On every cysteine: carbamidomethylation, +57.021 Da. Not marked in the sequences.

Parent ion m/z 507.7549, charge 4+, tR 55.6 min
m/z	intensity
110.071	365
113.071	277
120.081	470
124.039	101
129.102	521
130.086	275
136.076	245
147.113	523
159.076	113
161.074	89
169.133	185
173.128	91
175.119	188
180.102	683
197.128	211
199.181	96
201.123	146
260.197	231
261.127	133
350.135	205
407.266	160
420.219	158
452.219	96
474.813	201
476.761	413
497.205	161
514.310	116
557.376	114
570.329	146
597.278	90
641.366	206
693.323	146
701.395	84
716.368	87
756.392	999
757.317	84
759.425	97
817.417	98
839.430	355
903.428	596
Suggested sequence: RYYGGCEVVDKVENLAR (prob. 0.90)
Modifications: only the fixed ones
Chemical formula: C87H138N26O28S
Precursor mass error: +0.5 ppm
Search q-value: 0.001
Neutral mass: 2026.990 Da
Stretches of unproven order: R1-G5, E7-K11, V12-A16
Annotated peaks: {"Y immonium": 136.076, "y1": 175.119, "b5": 597.278, "y6": 701.395, "y12^2": 716.368, "b6": 757.317}

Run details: Digestion was done with trypsin. The instrument was Orbitrap Exploris 480, and the fragmentation method was HCD.